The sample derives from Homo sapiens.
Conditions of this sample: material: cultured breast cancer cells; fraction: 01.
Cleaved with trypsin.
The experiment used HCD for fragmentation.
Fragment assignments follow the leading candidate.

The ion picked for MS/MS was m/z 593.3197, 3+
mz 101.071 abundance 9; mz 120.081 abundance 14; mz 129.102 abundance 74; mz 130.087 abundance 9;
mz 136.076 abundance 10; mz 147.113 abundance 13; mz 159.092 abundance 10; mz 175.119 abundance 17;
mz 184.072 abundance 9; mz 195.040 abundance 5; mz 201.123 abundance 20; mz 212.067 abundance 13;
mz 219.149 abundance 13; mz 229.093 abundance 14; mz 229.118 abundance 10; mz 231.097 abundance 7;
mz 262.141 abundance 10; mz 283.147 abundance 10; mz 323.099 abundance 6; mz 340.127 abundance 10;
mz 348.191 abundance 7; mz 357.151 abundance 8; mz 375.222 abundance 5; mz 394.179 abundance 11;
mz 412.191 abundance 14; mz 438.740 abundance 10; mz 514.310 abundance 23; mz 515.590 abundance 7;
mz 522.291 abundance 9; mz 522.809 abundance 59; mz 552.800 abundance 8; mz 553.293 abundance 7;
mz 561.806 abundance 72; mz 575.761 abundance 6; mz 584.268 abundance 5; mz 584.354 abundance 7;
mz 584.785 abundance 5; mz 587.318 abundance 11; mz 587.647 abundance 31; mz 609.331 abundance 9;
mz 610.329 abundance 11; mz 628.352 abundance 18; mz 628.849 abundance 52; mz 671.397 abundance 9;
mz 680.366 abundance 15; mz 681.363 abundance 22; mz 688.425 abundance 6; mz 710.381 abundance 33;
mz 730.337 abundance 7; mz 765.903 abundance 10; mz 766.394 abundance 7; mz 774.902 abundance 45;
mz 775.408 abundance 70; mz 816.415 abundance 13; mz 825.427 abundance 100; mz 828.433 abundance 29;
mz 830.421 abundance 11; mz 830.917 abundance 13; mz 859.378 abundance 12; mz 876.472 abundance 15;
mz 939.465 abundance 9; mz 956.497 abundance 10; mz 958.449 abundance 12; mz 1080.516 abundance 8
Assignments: 175.119 -> y1 +R, 688.425 -> y5, 522.809 -> y8^2 +VAW, 628.849 -> y10^2 +PD, 710.381 -> y11^2 +Y, 774.902 -> y12^2 +E, 825.427 -> y13^2 +T, 671.397 -> y5-17, 765.903 -> y12-18^2, 766.394 -> y12-17^2, 816.415 -> y13-18^2, 587.318 -> prec-18^3, 587.647 -> prec-17^3, 120.081 -> immonium F, 136.076 -> immonium Y, 159.092 -> immonium W, 775.408 -> y12^2 isotope
Call: KTEYPDVAWPLRFR
Posterior probability: 0.99
Other candidates: none
Mods: none; Molecular formula: C84H124N22O21; Precursor error: +3.4 ppm; Intensity explained: 44%; Backbone bonds with an ion: 7 of 13; Source protein: Receptor-interacting serine/threonine-protein kinase 2 (RIPK2, O43353); Neutral mass: 1776.937 Da; Stretches of unproven order: P5-D6, V7-W9, P10-F13